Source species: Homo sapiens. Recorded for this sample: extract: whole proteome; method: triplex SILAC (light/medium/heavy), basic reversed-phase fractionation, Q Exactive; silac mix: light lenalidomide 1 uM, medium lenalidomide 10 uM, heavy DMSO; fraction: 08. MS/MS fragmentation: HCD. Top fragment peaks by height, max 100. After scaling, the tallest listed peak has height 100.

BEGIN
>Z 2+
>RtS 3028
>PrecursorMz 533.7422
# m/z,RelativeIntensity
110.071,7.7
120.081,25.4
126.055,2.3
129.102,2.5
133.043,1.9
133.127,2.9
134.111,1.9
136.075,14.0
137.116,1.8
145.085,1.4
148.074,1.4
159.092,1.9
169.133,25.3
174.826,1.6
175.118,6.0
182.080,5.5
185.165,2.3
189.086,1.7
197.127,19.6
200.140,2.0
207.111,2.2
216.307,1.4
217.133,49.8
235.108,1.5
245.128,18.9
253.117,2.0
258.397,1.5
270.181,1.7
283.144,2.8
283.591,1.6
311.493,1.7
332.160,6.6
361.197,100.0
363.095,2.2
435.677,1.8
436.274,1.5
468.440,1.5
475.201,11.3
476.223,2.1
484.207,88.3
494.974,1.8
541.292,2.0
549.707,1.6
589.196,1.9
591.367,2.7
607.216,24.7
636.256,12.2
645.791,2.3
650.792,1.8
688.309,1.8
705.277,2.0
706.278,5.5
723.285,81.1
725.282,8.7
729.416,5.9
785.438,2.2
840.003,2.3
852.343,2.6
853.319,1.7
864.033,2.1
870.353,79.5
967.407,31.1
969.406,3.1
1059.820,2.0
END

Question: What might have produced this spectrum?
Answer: VPFSC(cam)DWR
Assignment confidence: 99%

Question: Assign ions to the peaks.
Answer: 361.197: y2 | 484.207: y7 2+ | 723.285: y5 | 870.353: y6 | 217.133: int(PF-CO) | 967.407: y7 | 120.081: F immonium | 169.133: a2 | 607.216: int(PFSC(cam)D) | 197.127: b2 | 245.128: int(PF) | 636.256: y4 | 475.201: y7-H2O 2+ | 332.160: int(PFS) | 175.118: y1 | 706.278: b6 | 852.343: y6-H2O | 363.095: int(SC(cam)D) | 207.111: int(FS-CO) | 476.223: y3 | 705.277: y5-H2O | 133.043: C(cam) immonium | 159.092: W immonium | 435.677: y6 2+ | 853.319: y6-NH3 | 235.108: int(FS)

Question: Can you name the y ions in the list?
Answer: y1, y2, y3, y4, y5, y6 and y7.